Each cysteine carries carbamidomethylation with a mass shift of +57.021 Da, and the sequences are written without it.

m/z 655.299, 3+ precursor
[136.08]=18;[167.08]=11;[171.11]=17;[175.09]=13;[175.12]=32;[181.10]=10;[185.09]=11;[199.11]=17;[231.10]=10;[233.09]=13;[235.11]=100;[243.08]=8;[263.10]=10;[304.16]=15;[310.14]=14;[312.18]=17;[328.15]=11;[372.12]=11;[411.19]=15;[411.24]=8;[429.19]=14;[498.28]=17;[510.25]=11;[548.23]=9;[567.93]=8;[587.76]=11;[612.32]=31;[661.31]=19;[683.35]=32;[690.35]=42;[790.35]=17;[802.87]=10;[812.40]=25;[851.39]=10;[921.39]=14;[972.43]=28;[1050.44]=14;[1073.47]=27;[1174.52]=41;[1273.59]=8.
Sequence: DFPTETVTTCEANSVHR
Confidence: 99%
Lower-ranked matches: none found
PTMs: only the fixed ones
Elemental formula: C81H126N24O31S
Intensity explained: 70%
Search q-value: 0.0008
Organism: Sparus aurata
Specificity: one end was not made by the enzyme
Order not fixed by the main ion series: D1-F2, T4-T6
Annotated peaks: y(1) +R at 175.12, y(2) +H at 312.18, y(3) +V at 411.24, y(4) +S at 498.28, y(5) +N at 612.32, y(6) +A at 683.35, y(7) +E at 812.40, y(8) +C at 972.43, y(9) +T at 1073.47, y(10) +T at 1174.52, y(10)²⁺ at 587.76, y(11) +V at 1273.59, y(14)²⁺ +TET at 802.87, y(15)²⁺ +P at 851.39, y(15)³⁺ at 567.93, b(2) +DF at 263.10, b(7) at 790.35, a(2) at 235.11, PT-CO internal at 171.11, PT-H2O internal at 181.10, PT internal at 199.11, TE internal at 231.10, PTE-H2O internal at 310.14, PTE internal at 328.15, PTET internal at 429.19

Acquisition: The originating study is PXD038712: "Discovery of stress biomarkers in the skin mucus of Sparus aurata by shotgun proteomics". Organism of origin: Sparus aurata. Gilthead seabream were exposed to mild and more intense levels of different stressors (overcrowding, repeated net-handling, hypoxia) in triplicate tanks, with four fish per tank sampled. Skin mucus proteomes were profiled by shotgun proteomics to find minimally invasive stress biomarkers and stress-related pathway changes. Experimental condition: material: skin mucus; treatment: hypoxia. Digest: trypsin. Analysis was carried out on Q Exactive.